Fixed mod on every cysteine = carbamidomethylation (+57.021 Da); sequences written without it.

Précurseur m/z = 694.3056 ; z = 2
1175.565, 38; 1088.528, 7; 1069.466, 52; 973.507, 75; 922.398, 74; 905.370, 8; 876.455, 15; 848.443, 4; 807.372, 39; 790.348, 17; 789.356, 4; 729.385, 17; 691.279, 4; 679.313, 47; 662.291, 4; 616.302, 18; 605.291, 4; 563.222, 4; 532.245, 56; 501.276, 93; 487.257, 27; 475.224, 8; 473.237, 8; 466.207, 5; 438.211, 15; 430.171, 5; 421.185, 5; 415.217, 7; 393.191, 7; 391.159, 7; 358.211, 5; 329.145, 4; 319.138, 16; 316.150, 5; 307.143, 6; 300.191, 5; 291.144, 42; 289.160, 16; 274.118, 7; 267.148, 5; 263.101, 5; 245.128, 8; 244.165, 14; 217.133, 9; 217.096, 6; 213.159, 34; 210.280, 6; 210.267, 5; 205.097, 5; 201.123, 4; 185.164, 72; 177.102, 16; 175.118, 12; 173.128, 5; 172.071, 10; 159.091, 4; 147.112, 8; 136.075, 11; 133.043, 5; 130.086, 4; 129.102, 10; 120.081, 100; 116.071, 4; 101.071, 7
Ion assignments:
y1: 175.118
y2: 289.160
y4: 475.224
y5: 532.245
y6: 679.313
y7: 807.372
y8: 922.398
y9: 1069.466
b3: 172.071
b4: 319.138
b5: 466.207
y6-NH3: 662.291
y7-H2O: 789.356
y7-NH3: 790.348
y8-NH3: 905.370
b6-H2O: 563.222
b7-H2O: 691.279
a4: 291.144
a5: 438.211
internal GF-CO: 177.102
internal GF: 205.097
internal FD: 263.101
internal FDQ: 391.159
imm(Q): 101.071
imm(F): 120.081
Candidate: GGGFFDQFGGENR [99%]
Elemental formula: C61H82N18O20 | Calculated monoisotopic mass: 1386.5953 Da | Backbone bonds with an ion: 9 of 12 | Observed mass: 1386.597 Da | Order not fixed by the main ion series: G10-E11
Apparently also in the isolation window: VISDPFIDPSAAR, charge 2, m/z 694.36; its peaks: b2 213.159, b3 300.191, b4 415.217, y5 501.276, y6 616.302, y7 729.385, y8 876.455, y9 973.507, y10 1088.528, y11 1175.565

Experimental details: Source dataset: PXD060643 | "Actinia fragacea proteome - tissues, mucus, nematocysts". Sample origin: Actinia fragacea. Conditions of this sample: material: nematocysts; extract: SDT buffer protein extract, trypsin digest. Proteins were proteolysed with trypsin. These spectra were measured on Q Exactive HF.